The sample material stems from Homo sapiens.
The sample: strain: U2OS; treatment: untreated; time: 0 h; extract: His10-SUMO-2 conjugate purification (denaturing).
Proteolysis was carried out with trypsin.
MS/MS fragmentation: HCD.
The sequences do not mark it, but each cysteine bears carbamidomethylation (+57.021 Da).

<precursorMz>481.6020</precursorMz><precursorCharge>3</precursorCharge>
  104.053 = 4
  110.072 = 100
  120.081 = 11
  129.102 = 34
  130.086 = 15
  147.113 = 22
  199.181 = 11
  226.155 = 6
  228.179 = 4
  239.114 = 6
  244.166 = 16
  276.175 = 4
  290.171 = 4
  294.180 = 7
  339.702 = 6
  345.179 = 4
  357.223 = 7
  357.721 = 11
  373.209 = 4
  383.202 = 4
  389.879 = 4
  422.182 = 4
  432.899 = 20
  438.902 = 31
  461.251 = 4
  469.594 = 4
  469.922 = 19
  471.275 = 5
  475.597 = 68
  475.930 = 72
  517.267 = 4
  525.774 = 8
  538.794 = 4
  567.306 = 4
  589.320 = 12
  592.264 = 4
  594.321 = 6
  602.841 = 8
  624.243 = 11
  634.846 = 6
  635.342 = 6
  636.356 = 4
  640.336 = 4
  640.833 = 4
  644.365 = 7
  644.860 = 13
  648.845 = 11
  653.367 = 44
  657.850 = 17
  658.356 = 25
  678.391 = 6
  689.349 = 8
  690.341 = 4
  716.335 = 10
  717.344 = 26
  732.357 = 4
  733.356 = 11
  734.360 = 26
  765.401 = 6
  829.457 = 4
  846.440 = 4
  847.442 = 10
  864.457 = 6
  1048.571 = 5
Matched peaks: 110.072 -> Imm-H | 475.930 -> precursor-NH3^3 | 475.597 -> precursor-H2O^3 | 653.367 -> y11^2 | 129.102 -> y1-H2O | 147.113 -> y1 | 130.086 -> y1-NH3 | 644.860 -> y11-NH3^2 | 120.081 -> Imm-F | 648.845 -> b11^2 | 525.774 -> b9^2 | 602.841 -> y10^2 | 294.180 -> y2 | 644.365 -> y11-H2O^2 | 594.321 -> y10-NH3^2 | 678.391 -> y5 | 864.457 -> y7 | 239.114 -> b2 | 339.702 -> y5^2 | 765.401 -> b7 | 1048.571 -> y9 | 517.267 -> b9-NH3^2 | 383.202 -> b7^2 | 290.171 -> b5^2 | 636.356 -> b6 | 640.833 -> b11-NH3^2 M+1 | 640.336 -> b11-NH3^2 | 846.440 -> y7-H2O
Candidates, best first:
* HTRLAGEERVFK: 99%
Mods: none
Calculated mass: 1441.7790 Da
Precursor error: +3.6 ppm
Intensity explained: 58%
Bonds covered: 9 of 11
Protein: Bcl-2-associated transcription factor 1 (BCLAF1, Q9NYF8)
Protein positions: 665-676
Protein's organism: Homo sapiens
Order not shown by the fragments: L4-A5, E8-R9